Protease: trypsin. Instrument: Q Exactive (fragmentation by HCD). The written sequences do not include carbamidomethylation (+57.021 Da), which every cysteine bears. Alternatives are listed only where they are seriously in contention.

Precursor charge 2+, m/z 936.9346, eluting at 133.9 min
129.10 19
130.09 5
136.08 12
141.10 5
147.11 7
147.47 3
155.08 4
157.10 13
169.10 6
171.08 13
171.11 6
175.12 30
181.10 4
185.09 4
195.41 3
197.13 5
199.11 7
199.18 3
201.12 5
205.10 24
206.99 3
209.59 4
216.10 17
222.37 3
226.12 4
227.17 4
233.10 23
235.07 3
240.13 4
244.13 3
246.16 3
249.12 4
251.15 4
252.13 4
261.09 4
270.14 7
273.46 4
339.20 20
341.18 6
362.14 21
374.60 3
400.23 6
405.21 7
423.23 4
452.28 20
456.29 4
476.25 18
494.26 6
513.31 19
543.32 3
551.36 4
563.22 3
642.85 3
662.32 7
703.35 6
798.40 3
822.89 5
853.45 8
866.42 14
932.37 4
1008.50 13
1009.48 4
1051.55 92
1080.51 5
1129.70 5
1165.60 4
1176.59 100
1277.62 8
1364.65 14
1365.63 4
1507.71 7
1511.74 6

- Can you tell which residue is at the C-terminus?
  It is arginine (R).

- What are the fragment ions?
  {"136.08": "immonium Y", "175.12": "y(1)+", "205.10": "a(2)+", "233.10": "b(2)+", "240.13": "int PAA", "246.16": "y(2)+", "252.13": "int TPA-H2O", "270.14": "int TPA", "341.18": "int TPAA", "362.14": "b(3)+", "456.29": "y(4)+", "543.32": "y(5)+", "703.35": "y(6)+", "866.42": "y(7)+", "1008.50": "y(9)+", "1176.59": "y(11)+", "1277.62": "y(12)+", "1364.65": "y(13)+", "1511.74": "y(14)+"}

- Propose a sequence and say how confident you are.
  - TMEFSTPAAAYCSPLAR 99%

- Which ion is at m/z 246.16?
  m/z 246.16 is assigned as y(2)+, that is, the last 2 residues (AR), charge 1+.